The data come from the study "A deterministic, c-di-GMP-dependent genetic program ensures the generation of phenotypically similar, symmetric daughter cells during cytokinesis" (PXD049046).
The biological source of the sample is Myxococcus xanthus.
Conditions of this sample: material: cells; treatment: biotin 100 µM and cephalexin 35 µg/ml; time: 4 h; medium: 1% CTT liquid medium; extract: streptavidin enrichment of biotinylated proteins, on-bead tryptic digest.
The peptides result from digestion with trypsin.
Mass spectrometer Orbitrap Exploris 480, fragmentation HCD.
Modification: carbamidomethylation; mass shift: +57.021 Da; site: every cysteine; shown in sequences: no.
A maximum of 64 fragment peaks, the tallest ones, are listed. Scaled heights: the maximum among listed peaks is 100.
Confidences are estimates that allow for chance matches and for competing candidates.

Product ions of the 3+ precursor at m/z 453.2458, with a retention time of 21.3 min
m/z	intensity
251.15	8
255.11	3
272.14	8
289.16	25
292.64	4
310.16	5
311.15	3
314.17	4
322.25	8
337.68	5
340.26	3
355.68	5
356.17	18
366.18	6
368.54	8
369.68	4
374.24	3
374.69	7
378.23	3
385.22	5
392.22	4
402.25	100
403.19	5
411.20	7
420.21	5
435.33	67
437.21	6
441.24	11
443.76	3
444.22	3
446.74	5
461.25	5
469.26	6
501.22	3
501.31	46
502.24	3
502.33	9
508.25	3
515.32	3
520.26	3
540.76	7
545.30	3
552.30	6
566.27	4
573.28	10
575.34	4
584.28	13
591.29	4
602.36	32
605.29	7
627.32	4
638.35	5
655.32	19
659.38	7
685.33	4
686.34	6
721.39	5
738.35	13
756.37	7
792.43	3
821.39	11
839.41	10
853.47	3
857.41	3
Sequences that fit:
1. FAHLDATTVLNR	firm, 99%
PTMs: none | Monoisotopic mass: 1356.7150 Da | Mass error: +0.4 ppm | From protein: ATP synthase subunit beta (atpD, Q1CX36) | Residues: 331-342 | Species: Myxococcus xanthus | Observed mass: 1356.716 Da | Specificity: one end was not made by the enzyme | Order not shown by the fragments: F1-H3, N11-R12
Ions assigned: [(402.25, "y3"), (501.31, "y4"), (602.36, "y5"), (289.16, "y2"), (655.32, "b6"), (356.17, "b3"), (738.35, "b7-H2O"), (839.41, "b8-H2O"), (272.14, "y2-NH3"), (756.37, "b7"), (366.18, "HLD internal"), (437.21, "AHLD internal"), (469.26, "b4"), (420.21, "b8-H2O++"), (385.22, "y3-NH3"), (369.68, "b7-H2O++"), (292.64, "b5++"), (627.32, "a6"), (566.27, "b5-H2O"), (857.41, "b8")]